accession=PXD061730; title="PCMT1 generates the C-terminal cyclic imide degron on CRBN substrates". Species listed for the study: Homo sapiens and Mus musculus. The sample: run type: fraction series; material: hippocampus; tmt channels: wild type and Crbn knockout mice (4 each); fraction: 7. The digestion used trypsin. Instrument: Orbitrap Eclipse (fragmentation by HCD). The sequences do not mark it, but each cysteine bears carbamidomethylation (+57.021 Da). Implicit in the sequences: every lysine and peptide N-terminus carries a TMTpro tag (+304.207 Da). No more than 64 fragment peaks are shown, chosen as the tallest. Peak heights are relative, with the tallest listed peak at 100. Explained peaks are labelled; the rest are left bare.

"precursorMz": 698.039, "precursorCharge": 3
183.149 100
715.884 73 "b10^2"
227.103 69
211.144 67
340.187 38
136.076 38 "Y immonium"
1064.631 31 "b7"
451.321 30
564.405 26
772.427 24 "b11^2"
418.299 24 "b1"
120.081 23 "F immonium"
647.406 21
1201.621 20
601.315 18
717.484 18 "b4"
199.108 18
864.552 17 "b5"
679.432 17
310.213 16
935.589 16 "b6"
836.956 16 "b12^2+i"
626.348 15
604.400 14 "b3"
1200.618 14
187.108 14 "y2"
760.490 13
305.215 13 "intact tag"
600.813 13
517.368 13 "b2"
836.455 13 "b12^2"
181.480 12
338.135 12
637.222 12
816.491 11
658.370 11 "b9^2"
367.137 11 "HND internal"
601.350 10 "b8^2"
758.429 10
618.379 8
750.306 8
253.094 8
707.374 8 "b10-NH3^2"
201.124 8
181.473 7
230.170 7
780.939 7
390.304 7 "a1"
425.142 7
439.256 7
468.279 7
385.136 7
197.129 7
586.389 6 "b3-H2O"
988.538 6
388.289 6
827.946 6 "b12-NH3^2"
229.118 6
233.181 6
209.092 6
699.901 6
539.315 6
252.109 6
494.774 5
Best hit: IVSLFAEHNDLQYAAP
Conf.: 99%
Other contenders: nothing close
Mods: only the fixed ones
Formula: C90[13C]7H147N21[15N]2O28
Backbone bonds with an ion: 13 of 15
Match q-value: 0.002
Precursor neutral mass: 2091.095 Da
Residues whose order the peaks leave open: Y13-A14, A15-P16